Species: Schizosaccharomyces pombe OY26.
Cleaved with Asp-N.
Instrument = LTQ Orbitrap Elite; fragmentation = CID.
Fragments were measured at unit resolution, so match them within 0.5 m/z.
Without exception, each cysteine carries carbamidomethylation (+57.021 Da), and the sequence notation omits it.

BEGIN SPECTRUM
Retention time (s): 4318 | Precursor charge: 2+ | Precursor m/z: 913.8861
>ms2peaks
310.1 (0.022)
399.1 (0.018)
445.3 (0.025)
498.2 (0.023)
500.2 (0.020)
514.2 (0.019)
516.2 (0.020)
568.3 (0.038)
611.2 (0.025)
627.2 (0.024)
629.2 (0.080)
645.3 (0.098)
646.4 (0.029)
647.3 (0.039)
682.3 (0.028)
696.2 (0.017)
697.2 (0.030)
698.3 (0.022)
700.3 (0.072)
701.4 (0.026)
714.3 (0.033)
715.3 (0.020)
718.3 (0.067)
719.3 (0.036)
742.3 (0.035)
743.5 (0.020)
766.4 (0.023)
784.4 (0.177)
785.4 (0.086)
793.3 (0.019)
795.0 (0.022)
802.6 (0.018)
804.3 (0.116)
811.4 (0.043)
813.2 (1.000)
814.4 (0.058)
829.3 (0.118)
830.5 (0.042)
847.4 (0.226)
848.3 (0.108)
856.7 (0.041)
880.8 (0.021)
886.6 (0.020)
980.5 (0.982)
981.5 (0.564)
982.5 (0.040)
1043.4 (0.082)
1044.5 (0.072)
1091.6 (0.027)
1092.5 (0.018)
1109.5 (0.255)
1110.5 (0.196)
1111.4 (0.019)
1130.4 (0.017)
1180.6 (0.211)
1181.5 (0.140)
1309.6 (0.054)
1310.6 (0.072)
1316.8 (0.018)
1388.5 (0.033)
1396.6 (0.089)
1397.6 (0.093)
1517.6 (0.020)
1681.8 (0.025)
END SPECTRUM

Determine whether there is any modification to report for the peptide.
Nope.

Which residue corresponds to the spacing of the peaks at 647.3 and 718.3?
Between the peaks lies a gap of 71.0, matching alanine (A), for which the residue mass is 71.0.

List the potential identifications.
DSPMSEAEPVSEEEYK (0.99)

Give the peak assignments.
310.1 y2, 568.3 y4, 697.2 y5, 784.4 y6, 980.5 y8, 1109.5 y9, 1180.6 y10, 1309.6 y11, 1396.6 y12, 813.2 y14++, 647.3 b6, 718.3 b7, 847.4 b8, 1043.4 b10, 1130.4 b11, 1388.5 b13, 1517.6 b14, 766.4 y6-H2O, 1091.6 y9-H2O, 500.2 b5-H2O, 629.2 b6-H2O, 700.3 b7-H2O, 829.3 b8-H2O, 701.4 b7-H2O iso1, 719.3 b7 iso1, 785.4 y6 iso1, 830.5 b8-H2O iso1, 848.3 b8 iso1, 981.5 y8 iso1, 1110.5 y9 iso1, 1181.5 y10 iso1, 1397.6 y12 iso1

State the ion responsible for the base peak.
The peak at m/z 813.2 is y14++: the last 14 residues (PMSEAEPVSEEEYK), charge 2+.